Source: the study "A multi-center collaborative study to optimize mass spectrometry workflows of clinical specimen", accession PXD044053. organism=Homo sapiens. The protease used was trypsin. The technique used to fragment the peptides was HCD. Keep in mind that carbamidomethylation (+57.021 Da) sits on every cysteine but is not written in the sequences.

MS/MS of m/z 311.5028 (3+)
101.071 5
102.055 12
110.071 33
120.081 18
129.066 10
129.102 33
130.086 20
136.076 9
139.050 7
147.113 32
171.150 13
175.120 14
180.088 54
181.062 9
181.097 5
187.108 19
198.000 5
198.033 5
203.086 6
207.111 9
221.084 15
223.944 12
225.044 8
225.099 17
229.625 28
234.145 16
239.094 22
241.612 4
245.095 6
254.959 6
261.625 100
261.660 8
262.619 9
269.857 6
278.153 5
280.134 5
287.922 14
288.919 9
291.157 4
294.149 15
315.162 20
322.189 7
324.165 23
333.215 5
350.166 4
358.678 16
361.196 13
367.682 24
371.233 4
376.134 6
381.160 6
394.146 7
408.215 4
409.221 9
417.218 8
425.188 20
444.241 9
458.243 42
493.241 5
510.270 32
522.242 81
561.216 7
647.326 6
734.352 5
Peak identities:
175.120,y1 +R
322.189,y2 +F
409.221,y3 +S
510.270,y4 +T
647.326,y5 +H
324.165,y5^2+
734.352,y6 +S
367.682,y6^2+
417.218,y7^2+ +V
493.241,y4-17
315.162,y5-18^2+
358.678,y6-18^2+
408.215,y7-18^2+
171.150,a2
110.071,imm. H
120.081,imm. F
Rank 1: VVSHTSFR
P(correct): 99%
Modifications: none; Elemental formula: C41H65N13O12; Theoretical neutral mass: 931.4876 Da; Mass error: -1.1 ppm; Intensity explained: 24%; Backbone bonds with an ion: 7 of 7; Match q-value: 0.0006; Observed mass: 931.487 Da; Order taken from the database: none